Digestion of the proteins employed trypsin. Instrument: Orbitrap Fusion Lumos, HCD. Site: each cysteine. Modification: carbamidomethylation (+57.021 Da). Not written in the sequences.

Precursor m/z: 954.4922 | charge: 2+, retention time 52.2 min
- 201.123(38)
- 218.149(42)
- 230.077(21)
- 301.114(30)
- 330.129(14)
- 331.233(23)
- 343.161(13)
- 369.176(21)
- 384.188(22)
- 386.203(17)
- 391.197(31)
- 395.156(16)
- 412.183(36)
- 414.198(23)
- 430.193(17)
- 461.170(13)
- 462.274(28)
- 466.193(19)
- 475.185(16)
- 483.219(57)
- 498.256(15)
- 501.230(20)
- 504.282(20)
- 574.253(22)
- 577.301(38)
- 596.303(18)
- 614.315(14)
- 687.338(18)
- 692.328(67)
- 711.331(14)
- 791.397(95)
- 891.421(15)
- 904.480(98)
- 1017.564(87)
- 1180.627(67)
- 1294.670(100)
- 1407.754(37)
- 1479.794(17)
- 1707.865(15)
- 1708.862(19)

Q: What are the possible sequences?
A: SLGGDALNYLIVDDMIAK (prob. 99%)

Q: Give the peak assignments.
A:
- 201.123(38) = b(2)+
- 218.149(42) = y(2)+
- 230.077(21) = int. GGD
- 301.114(30) = int. GGDA
- 330.129(14) = int. VDD
- 331.233(23) = y(3)+
- 343.161(13) = int. LGGD
- 369.176(21) = unassigned
- 384.188(22) = unassigned
- 386.203(17) = unassigned
- 391.197(31) = int. LNY
- 395.156(16) = unassigned
- 412.183(36) = b(5)-H2O+
- 414.198(23) = int. DALN
- 430.193(17) = b(5)+
- 461.170(13) = int. VDDM
- 462.274(28) = y(4)+
- 466.193(19) = unassigned
- 475.185(16) = int. DDMI
- 483.219(57) = b(6)-H2O+
- 498.256(15) = unassigned
- 501.230(20) = b(6)+
- 504.282(20) = int. LNYL
- 574.253(22) = unassigned
- 577.301(38) = y(5)+
- 596.303(18) = b(7)-H2O+
- 614.315(14) = b(7)+
- 687.338(18) = unassigned
- 692.328(67) = y(6)+
- 711.331(14) = b(8)-NH3+
- 791.397(95) = y(7)+
- 891.421(15) = b(9)+
- 904.480(98) = y(8)+
- 1017.564(87) = y(9)+
- 1180.627(67) = y(10)+
- 1294.670(100) = y(11)+
- 1407.754(37) = y(12)+
- 1479.794(17) = unassigned
- 1707.865(15) = y(16)+
- 1708.862(19) = y(16)+ isotope

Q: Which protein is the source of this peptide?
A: Heat shock protein 70-like protein (CTHT_0015230, G0S1X9, Chaetomium thermophilum), residues 284 to 301.

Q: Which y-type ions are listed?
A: y2, y3, y4, y5, y6, y7, y8, y9, y10, y11, y12 and y16.

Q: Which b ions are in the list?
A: b2, b5, b6, b7 and b9.